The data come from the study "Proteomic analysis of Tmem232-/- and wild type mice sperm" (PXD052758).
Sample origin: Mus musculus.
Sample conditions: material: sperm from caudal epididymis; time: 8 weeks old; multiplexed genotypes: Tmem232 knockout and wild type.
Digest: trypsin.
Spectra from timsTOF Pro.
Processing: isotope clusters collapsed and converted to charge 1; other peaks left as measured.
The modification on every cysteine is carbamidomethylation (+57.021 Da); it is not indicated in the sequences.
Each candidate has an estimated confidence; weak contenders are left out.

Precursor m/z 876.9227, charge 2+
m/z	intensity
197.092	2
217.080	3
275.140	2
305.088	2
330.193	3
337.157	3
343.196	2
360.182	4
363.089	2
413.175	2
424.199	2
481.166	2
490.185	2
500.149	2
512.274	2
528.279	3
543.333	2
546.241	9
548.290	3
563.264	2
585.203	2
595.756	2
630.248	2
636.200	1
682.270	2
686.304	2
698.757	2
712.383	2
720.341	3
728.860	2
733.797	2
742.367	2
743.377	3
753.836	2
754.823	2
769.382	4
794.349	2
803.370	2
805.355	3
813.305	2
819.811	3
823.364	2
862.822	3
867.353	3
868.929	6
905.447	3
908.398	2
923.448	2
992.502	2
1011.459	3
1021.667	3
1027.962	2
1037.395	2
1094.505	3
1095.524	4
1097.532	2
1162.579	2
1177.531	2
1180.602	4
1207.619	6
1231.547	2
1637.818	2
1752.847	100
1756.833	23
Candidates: {"DTTDIISQHPNPSAEK": 0.90}
PTMs: none
Molecular formula: C73H117N21O29
Monoisotopic mass: 1751.8326 Da
Precursor error: -1.0 ppm
From protein: TBC1 domain family member 2B (Tbc1d2b, Q3U0J8)
Annotation:
217.080,b_2
546.241,b_5
742.367,y_7
1011.459,b_9
1094.505,y_10
1207.619,y_11
1637.818,y_15